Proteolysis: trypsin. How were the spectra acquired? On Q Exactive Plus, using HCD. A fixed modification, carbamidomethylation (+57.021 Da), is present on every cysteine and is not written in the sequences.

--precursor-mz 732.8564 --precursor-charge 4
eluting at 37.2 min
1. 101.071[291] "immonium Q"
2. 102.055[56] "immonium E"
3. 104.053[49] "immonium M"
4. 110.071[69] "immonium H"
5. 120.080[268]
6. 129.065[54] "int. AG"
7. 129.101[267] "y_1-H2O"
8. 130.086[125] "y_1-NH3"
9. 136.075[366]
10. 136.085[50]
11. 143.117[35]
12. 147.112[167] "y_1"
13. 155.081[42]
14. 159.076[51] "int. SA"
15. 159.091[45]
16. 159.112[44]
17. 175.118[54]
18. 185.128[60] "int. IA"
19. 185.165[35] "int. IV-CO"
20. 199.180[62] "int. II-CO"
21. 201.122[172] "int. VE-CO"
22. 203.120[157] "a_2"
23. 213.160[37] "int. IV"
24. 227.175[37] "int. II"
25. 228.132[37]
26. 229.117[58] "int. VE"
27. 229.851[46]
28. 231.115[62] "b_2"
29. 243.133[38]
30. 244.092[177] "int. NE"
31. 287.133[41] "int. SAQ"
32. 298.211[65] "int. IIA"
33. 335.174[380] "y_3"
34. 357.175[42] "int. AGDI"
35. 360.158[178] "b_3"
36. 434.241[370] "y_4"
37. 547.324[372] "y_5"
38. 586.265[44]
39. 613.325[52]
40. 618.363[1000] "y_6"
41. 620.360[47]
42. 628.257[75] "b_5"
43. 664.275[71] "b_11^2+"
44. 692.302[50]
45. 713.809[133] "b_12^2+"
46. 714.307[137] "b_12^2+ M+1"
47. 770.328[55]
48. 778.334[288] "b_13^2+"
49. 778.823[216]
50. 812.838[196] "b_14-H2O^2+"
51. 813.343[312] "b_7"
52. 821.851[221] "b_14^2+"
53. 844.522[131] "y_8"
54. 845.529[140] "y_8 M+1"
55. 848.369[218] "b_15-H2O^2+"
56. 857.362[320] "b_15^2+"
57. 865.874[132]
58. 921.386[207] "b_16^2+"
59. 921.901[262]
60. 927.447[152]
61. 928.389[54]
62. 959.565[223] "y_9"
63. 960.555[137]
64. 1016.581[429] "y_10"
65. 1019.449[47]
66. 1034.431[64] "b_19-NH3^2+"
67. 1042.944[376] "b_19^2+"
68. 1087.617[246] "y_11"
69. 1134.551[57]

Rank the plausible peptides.
- MVEMHANDRNEVESAQAGDIIAIVGMK (confidence 99%)